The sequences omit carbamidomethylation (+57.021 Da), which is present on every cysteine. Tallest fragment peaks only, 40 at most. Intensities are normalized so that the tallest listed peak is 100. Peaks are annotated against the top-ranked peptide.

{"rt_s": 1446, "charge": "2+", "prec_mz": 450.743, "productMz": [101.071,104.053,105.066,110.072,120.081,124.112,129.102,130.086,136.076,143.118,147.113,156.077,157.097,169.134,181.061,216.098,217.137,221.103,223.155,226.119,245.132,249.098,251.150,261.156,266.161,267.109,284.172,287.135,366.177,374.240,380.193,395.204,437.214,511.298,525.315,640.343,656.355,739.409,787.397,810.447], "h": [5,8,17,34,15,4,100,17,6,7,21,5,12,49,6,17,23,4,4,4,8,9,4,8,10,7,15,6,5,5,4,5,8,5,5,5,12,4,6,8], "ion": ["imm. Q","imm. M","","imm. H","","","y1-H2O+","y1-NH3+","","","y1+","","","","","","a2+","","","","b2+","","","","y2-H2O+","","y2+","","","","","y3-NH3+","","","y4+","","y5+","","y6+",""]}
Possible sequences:
* LMMLQHK - 99%
Intensity explained: 54% | Backbone bonds with an ion: 5 of 6 | Protein match: Kinesin-like protein KIF21A (Kif21a, Q9QXL2) | Protein positions: 684-690 | Taxon: Mus musculus | Measured neutral mass: 899.471 Da | Order not fixed by the main ion series: L4-Q5

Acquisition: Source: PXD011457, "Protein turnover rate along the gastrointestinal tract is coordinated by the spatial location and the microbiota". Sample origin: Mus musculus. Sample conditions: fraction: SAX fraction pH 11. The proteins underwent trypsin digestion. The technique used to fragment the peptides was HCD.